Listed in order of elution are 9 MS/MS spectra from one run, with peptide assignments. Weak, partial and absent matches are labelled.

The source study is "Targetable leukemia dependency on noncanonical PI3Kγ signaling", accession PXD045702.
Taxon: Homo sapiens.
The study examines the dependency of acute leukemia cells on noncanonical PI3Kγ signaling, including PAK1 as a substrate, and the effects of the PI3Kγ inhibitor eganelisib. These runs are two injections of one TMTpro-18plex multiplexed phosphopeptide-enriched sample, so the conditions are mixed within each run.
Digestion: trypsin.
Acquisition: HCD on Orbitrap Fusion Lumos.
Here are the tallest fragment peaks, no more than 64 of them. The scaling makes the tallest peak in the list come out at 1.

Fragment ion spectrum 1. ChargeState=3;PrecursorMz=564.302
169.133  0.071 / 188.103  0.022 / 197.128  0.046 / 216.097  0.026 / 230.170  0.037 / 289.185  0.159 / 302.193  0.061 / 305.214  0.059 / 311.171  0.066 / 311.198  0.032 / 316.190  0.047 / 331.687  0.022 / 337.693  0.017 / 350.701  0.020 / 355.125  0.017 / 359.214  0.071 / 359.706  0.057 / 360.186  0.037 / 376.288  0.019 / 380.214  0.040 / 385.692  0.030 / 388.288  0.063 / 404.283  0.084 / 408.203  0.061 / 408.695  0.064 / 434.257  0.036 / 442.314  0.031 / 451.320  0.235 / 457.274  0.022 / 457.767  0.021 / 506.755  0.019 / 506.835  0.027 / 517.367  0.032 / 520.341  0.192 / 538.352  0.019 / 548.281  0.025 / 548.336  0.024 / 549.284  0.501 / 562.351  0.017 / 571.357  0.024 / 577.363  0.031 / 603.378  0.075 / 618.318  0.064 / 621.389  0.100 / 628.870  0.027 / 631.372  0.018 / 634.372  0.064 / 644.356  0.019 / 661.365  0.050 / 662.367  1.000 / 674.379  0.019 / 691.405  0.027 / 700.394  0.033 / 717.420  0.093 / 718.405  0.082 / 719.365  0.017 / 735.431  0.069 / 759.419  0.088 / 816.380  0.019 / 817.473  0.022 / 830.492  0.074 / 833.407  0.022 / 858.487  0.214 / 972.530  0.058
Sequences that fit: {"(+304.21)-EDLPVNTS(+79.97)K(+304.21)": "98%"}
Modifications: a TMTpro tag on the N-terminus, phosphorylation on S8 and a TMTpro tag on K9 | Chemical formula: C58[13C]14H122N13[15N]4O26P | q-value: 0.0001 | Species: Homo sapiens | Measured neutral mass: 1689.884 Da | Residues the ladder does not order: none
Labelled peaks: {"662.367": "b3", "549.284": "b2", "451.320": "y1", "858.487": "b5", "520.341": "y2-H3PO4", "621.389": "y3-H3PO4", "759.419": "b4", "830.492": "a5", "169.133": "PV-CO internal", "735.431": "y4-H3PO4", "311.171": "PVN internal", "408.695": "y4-NH3²⁺", "634.372": "a3", "618.318": "y2", "408.203": "y4-H2O²⁺", "305.214": "tag ion", "972.530": "b6", "197.128": "PV internal", "360.186": "y3²⁺", "434.257": "b1", "311.198": "y3-H3PO4²⁺", "216.097": "NT internal", "188.103": "NT-CO internal", "833.407": "y4", "816.380": "y4-NH3", "506.755": "y6-NH3²⁺", "644.356": "b3-H2O", "719.365": "y3"}

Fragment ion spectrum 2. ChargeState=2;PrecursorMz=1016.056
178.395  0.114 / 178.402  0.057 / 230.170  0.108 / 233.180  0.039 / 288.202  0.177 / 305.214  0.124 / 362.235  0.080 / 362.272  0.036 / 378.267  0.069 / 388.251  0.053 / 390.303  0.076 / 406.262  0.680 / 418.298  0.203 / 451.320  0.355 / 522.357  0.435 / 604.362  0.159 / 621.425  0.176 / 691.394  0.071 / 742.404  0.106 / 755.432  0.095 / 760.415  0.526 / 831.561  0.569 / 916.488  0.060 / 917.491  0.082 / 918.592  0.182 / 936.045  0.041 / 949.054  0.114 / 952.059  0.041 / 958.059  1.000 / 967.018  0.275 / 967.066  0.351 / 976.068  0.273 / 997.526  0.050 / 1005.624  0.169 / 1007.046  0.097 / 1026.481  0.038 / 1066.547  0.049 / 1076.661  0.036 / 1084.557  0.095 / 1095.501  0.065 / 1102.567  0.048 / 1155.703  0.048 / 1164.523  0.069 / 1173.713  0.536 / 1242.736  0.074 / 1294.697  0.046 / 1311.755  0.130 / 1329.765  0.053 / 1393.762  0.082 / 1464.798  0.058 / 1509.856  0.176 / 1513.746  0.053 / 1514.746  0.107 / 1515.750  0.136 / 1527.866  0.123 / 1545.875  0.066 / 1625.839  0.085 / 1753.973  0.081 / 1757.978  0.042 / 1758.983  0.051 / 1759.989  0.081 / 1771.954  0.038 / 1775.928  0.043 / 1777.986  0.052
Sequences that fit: {"(+304.21)-TPTSS(+79.97)PASSPLVAK(+304.21)": "99%"}
Modifications: a TMTpro tag on the N-terminus, phosphorylation on S5 and a TMTpro tag on K14 | Chemical formula: C74[13C]14H150N17[15N]4O30P | Species: Homo sapiens | Measured neutral mass: 2030.097 Da | Residues the ladder does not order: P2-T3, P10-L11
Labelled peaks: {"406.262": "b1", "831.561": "y5", "1173.713": "y9", "760.415": "b5-H3PO4", "522.357": "y2", "451.320": "y1", "967.066": "precursor-H3PO4²⁺", "918.592": "y6", "621.425": "y3", "1005.624": "y7", "604.362": "b3", "305.214": "tag ion", "1527.866": "y13-H3PO4", "1007.046": "precursor-H2O²⁺", "1625.839": "y13", "1242.736": "y10-H3PO4", "691.394": "b4", "378.267": "a1", "1095.501": "b8-H2O", "1329.765": "y11-H3PO4", "1102.567": "b9-H3PO4", "1155.703": "y9-H2O", "1026.481": "b7", "1076.661": "y8"}

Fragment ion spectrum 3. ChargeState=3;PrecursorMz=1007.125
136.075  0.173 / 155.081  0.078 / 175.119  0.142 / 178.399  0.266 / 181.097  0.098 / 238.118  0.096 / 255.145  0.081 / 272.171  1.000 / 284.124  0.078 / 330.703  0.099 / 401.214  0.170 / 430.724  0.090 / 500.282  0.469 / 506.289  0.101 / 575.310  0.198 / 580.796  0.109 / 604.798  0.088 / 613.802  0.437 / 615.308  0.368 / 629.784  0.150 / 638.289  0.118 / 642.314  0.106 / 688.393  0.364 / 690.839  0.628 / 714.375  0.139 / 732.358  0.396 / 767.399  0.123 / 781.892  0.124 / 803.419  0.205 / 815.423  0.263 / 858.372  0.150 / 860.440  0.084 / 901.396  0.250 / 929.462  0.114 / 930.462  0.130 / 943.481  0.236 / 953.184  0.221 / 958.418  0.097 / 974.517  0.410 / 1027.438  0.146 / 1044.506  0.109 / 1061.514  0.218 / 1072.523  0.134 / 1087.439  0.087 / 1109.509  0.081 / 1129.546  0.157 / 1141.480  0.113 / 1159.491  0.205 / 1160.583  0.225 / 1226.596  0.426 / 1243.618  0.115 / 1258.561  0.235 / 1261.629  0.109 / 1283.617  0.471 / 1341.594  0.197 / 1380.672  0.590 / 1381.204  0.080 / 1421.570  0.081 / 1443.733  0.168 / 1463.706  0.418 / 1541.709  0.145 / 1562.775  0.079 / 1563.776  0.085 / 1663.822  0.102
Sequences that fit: {"(+304.21)-SNS(+79.97)IDGSNVTVT(+79.97)PGPGEQTVDVEPR": "85%", "(+304.21)-S(+79.97)NSIDGSNVTVT(+79.97)PGPGEQTVDVEPR": "15%"}
The fragments leave the site open.
Modifications: a TMTpro tag on the N-terminus, phosphorylation on S3 and phosphorylation on T12 | Chemical formula: C113[13C]7H198N32[15N]2O52P2 | Species: Homo sapiens | Measured neutral mass: 3018.353 Da | Residues the ladder does not order: S1-N2, S3-D5, S7-N8, T10-T12
Labelled peaks (first sequence): {"272.171": "y2", "690.839": "y13²⁺", "1380.672": "y13", "1283.617": "y12", "500.282": "y4", "613.802": "y11²⁺", "1226.596": "y11", "1463.706": "y14-H3PO4", "732.358": "y14-H3PO4²⁺", "615.308": "y5", "688.393": "b4-H3PO4", "815.423": "y7", "901.396": "b5", "943.481": "y8", "1258.561": "b9", "1160.583": "b9-H3PO4", "1061.514": "b8-H3PO4", "803.419": "b5-H3PO4", "1159.491": "b8", "575.310": "b3-H3PO4", "1341.594": "b10-H2O", "401.214": "y3", "1129.546": "y10", "1027.438": "b7-H2O", "1541.709": "b12-H3PO4", "175.119": "y1", "714.375": "y6", "1072.523": "y9", "781.892": "y15-H3PO4²⁺", "1141.480": "b8-H2O", "1261.629": "b10-H3PO4", "642.314": "y12²⁺", "1663.822": "y16-H3PO4", "506.289": "b2", "958.418": "b6", "604.798": "y11-H2O²⁺", "1563.776": "y15-H3PO4 M+1", "860.440": "b6-H3PO4", "255.145": "y2-NH3", "1562.775": "y15-H3PO4", "284.124": "PGE internal", "155.081": "PG internal"}
Probably co-isolated: (+304.21)-GAYGGGYGGYDDYNGYNDGYGFGSDR (3+), giving y6 638.289, b6 767.399, y8 858.372, b7 930.462, b9 1044.506, y10 1087.439, y13 1421.570

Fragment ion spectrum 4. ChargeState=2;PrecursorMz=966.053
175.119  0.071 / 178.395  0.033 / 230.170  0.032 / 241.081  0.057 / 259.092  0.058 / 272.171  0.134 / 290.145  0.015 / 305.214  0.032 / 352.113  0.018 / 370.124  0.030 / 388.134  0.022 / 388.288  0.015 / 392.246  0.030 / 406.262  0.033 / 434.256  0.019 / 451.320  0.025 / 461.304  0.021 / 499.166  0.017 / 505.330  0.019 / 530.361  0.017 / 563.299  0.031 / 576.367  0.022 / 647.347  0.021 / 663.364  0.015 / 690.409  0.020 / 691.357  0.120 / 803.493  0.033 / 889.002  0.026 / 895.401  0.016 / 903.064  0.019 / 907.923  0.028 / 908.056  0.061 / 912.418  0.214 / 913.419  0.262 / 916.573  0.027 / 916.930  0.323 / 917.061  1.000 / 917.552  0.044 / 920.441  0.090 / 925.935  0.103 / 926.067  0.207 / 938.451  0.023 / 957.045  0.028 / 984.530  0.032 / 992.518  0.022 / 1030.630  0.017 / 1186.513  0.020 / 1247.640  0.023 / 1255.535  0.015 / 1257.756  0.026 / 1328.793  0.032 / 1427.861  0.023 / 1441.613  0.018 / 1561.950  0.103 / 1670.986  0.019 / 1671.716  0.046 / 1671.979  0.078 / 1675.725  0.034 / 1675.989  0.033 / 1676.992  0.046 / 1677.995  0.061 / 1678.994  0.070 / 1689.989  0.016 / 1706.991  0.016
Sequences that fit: {"(+304.21)-TVANLLSGK(+304.21)S(+79.97)PR": "90%", "(+304.21)-TVANLLS(+79.97)GK(+304.21)SPR": "10%"}
The fragments leave the site open.
Modifications: a TMTpro tag on the N-terminus, a TMTpro tag on K9 and phosphorylation on S10 | Chemical formula: C69[13C]14H146N19[15N]4O26P | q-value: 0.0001 | Species: Homo sapiens | Measured neutral mass: 1930.091 Da | Residues the ladder does not order: S7-S10
Labelled peaks (first sequence): {"917.061": "precursor-H3PO4²⁺", "272.171": "y2", "1561.950": "b10-H3PO4", "175.119": "y1", "917.552": "y6-H3PO4", "406.262": "b1", "803.493": "b5", "305.214": "tag ion", "1328.793": "y10-H3PO4", "957.045": "precursor-H2O²⁺", "916.573": "b6", "1257.756": "y9-H3PO4", "1427.861": "y11-H3PO4", "576.367": "b3", "690.409": "b4", "505.330": "b2", "1030.630": "y7-H3PO4"}

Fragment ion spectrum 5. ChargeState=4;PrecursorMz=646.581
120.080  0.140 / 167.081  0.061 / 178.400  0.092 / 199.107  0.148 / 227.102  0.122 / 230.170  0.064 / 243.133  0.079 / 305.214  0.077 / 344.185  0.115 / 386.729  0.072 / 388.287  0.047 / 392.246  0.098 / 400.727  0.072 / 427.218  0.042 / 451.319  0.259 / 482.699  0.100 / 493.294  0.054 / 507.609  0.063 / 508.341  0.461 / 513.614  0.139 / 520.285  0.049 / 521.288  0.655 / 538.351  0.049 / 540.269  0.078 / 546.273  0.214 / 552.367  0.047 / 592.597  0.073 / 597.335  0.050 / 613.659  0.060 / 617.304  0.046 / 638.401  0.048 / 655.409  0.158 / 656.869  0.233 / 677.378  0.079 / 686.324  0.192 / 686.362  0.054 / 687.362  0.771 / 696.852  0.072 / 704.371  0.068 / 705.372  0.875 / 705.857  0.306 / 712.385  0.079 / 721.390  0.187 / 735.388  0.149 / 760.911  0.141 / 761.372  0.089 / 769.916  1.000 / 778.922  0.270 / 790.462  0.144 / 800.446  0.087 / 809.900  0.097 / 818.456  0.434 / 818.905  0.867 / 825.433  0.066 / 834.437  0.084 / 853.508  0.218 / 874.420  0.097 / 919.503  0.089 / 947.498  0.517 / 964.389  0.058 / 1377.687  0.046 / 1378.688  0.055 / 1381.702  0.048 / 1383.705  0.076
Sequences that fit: {"(+304.21)-SEPSLEPESFRS(+79.97)PTFGK(+304.21)": "90%", "(+304.21)-SEPSLEPES(+79.97)FRSPTFGK(+304.21)": "10%"}
The fragments leave the site open.
Modifications: a TMTpro tag on the N-terminus, phosphorylation on S12 and a TMTpro tag on K17 | Chemical formula: C100[13C]14H178N23[15N]4O38P | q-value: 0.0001 | Species: Homo sapiens | Measured neutral mass: 2582.295 Da | Residues the ladder does not order: P3-S4, P7-E8, S9-S12, P13-T14
Labelled peaks (first sequence): {"769.916": "y11-H3PO4²⁺", "705.372": "b4", "818.905": "y11²⁺", "687.362": "b4-H2O", "521.288": "b2", "947.498": "b6", "508.341": "y2", "818.456": "b5", "705.857": "y9²⁺", "451.319": "y1", "656.869": "y9-H3PO4²⁺", "853.508": "y5", "546.273": "y11³⁺", "721.390": "y10-H3PO4²⁺", "655.409": "y3", "199.107": "PT internal", "790.462": "a5", "120.080": "imm F", "227.102": "EP internal", "392.246": "b1", "874.420": "y12-H2O²⁺", "809.900": "y11-H2O²⁺", "761.372": "y10-H2O²⁺", "919.503": "a6", "800.446": "b5-H2O", "834.437": "y12-H3PO4²⁺", "243.133": "LE internal", "677.378": "a4", "305.214": "tag ion", "696.852": "y9-H2O²⁺", "493.294": "a2", "617.304": "PESFR internal", "427.218": "EPSL internal"}

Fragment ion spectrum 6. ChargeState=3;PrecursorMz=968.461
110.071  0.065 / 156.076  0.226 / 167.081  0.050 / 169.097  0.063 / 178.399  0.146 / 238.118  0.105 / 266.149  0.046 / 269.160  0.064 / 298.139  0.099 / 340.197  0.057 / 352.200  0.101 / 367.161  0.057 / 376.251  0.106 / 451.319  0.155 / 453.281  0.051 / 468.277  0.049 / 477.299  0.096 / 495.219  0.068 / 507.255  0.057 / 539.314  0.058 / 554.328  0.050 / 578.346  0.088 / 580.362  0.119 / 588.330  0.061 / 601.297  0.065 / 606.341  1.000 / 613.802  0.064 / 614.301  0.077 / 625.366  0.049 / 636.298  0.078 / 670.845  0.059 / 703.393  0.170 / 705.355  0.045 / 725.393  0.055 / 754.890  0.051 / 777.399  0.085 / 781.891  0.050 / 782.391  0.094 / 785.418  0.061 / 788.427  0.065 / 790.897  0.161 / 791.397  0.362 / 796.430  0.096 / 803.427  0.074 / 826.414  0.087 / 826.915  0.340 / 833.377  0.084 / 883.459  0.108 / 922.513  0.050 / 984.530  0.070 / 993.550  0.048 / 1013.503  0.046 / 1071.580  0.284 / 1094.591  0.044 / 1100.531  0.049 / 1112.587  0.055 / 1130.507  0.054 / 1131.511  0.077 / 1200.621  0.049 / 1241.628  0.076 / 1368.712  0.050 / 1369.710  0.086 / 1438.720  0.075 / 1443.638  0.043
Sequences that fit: {"(+304.21)-YAWASEEDDAS(+79.97)SLTADNLEK(+304.21)": "40%", "(+304.21)-YAWASEEDDASS(+79.97)LTADNLEK(+304.21)": "35%", "(+304.21)-YAWAS(+79.97)EEDDASSLTADNLEK(+304.21)": "10%"}
The fragments leave the site open.
Species: Homo sapiens | Measured neutral mass: 2902.361 Da
Labelled peaks (first sequence): {"451.319": "y1", "580.362": "y2", "883.459": "b5", "796.430": "b4", "539.314": "b2", "725.393": "b3", "922.513": "y5", "468.277": "b1", "993.550": "y6", "1094.591": "y7"}

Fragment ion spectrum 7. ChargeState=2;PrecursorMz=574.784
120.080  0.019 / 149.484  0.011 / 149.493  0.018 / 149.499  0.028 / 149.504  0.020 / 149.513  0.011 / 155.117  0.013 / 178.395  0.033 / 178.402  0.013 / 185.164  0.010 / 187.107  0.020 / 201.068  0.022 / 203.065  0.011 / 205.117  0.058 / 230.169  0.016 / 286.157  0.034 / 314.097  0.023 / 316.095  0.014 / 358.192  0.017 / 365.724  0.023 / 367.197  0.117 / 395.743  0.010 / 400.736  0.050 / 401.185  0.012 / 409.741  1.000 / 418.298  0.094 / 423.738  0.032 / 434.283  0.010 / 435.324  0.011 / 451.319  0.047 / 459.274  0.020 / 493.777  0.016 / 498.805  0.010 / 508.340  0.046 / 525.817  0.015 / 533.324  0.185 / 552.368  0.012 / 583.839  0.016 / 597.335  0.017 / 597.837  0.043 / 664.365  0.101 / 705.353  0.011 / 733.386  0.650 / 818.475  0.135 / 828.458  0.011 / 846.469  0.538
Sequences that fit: {"(+304.21)-LDMS(+79.97)LVS": "99%"}
Modifications: a TMTpro tag on the N-terminus and phosphorylation on S4 | Chemical formula: C40[13C]7H83N8[15N]2O18PS | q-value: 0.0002 | Species: Homo sapiens | Measured neutral mass: 1147.553 Da | Residues the ladder does not order: S4-L5, V6-S7
Labelled peaks: {"733.386": "b4-H3PO4", "846.469": "b5-H3PO4", "533.324": "b2", "664.365": "b3", "418.298": "b1", "205.117": "y2", "187.107": "y2-H2O"}

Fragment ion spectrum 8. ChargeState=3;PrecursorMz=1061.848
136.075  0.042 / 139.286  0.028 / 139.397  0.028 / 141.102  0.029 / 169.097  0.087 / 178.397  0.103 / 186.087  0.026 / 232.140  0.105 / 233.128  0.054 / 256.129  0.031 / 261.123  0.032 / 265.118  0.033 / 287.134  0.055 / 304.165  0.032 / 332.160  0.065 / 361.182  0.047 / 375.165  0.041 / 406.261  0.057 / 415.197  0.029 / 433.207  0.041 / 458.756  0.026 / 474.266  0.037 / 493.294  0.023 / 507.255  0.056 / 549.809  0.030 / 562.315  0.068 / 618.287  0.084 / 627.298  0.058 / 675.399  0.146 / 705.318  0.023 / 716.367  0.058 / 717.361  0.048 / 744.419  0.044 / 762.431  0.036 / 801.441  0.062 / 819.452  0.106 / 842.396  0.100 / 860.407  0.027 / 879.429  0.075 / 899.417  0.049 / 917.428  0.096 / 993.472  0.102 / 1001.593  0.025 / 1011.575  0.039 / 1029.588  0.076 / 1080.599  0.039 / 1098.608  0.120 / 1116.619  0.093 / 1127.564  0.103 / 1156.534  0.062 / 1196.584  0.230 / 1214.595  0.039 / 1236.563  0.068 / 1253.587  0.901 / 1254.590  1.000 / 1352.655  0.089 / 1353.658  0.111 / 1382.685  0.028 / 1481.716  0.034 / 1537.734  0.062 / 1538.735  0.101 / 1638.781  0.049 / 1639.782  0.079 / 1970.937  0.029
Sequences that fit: {"(+304.21)-TSS(+79.97)ISGPLSPAYTGQVPYNYNQLEGR": "95%"}
Modifications: a TMTpro tag on the N-terminus and phosphorylation on S3 | Chemical formula: C131[13C]7H213N34[15N]2O48P | Species: Homo sapiens | Measured neutral mass: 3182.522 Da | Residues the ladder does not order: S3-S5, P7-L8, P10-A11, G14-Q15, N21-Q22, G25-R26
Labelled peaks: {"1254.590": "y10 M+1", "1253.587": "y10", "1196.584": "b9-H2O", "675.399": "b4-H3PO4", "1353.658": "y11 M+1", "819.452": "b6-H3PO4", "232.140": "y2", "1127.564": "b8", "993.472": "y8", "1538.735": "y13 M+1", "842.396": "b5-H2O", "917.428": "b6", "1116.619": "b9-H3PO4", "1352.655": "y11", "169.097": "PA internal", "618.287": "y10-H2O²⁺", "1639.782": "y14 M+1", "1029.588": "b8-H3PO4", "879.429": "y7", "562.315": "b3-H3PO4", "1236.563": "y10-NH3", "332.160": "PAY internal", "1537.734": "y13", "1156.534": "y9", "716.367": "y6", "627.298": "y10²⁺", "406.261": "b1", "287.134": "TGQ internal", "233.128": "PY-CO internal", "899.417": "b6-H2O", "1638.781": "y14", "361.182": "y3", "136.075": "imm Y", "375.165": "PYN internal", "433.207": "PAYT internal", "1214.595": "b9", "474.266": "y4", "762.431": "b5-H3PO4", "265.118": "YT internal", "261.123": "PY internal", "256.129": "SPA internal", "141.102": "PA-CO internal", "1382.685": "b11", "860.407": "b5", "186.087": "GQ internal", "493.294": "b2"}

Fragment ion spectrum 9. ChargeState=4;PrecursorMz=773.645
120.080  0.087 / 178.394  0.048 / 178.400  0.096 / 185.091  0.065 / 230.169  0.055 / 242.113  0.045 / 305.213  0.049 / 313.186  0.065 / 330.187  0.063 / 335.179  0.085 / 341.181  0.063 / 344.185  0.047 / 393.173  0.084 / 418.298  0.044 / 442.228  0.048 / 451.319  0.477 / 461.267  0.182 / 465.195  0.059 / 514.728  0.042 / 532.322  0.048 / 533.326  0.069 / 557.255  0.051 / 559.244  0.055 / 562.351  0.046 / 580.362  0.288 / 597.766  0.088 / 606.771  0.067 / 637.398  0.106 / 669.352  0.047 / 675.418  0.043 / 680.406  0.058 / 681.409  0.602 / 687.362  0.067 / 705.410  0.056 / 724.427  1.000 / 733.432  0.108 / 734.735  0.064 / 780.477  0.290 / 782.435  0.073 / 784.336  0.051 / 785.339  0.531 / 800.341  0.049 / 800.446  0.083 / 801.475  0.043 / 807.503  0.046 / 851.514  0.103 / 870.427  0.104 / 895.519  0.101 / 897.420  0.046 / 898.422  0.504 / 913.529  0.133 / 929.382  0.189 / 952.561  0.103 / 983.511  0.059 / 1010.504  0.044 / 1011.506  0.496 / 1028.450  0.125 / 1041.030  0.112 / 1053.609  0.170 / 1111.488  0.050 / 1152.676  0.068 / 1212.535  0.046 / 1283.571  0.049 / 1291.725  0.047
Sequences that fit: {"(+304.21)-SS(+79.97)PELLPSGVTDENEVTTAVTEK(+304.21)": "85%", "(+304.21)-S(+79.97)SPELLPSGVTDENEVTTAVTEK(+304.21)": "10%"}
The fragments leave the site open.
Modifications: a TMTpro tag on the N-terminus, phosphorylation on S2 and a TMTpro tag on K23 | Chemical formula: C117[13C]14H218N27[15N]4O51P | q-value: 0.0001 | Species: Homo sapiens | Measured neutral mass: 3090.551 Da | Residues the ladder does not order: S1-S2, P3-E4, P7-E15
Labelled peaks (first sequence): {"681.409": "y3", "785.339": "b4", "898.422": "b5", "1011.506": "b6", "451.319": "y1", "780.477": "y4", "580.362": "y2", "461.267": "b2-H3PO4", "1053.609": "y7", "913.529": "b6-H3PO4", "1041.030": "y17²⁺", "870.427": "a5", "851.514": "y5", "952.561": "y6", "800.446": "b5-H3PO4", "1152.676": "y8", "687.362": "b4-H3PO4", "185.091": "PS internal", "341.181": "PSGV internal", "983.511": "a6", "559.244": "b2", "557.255": "PSGVTD internal", "305.213": "tag ion", "442.228": "PSGVT internal", "562.351": "y2-H2O", "242.113": "PSG internal"}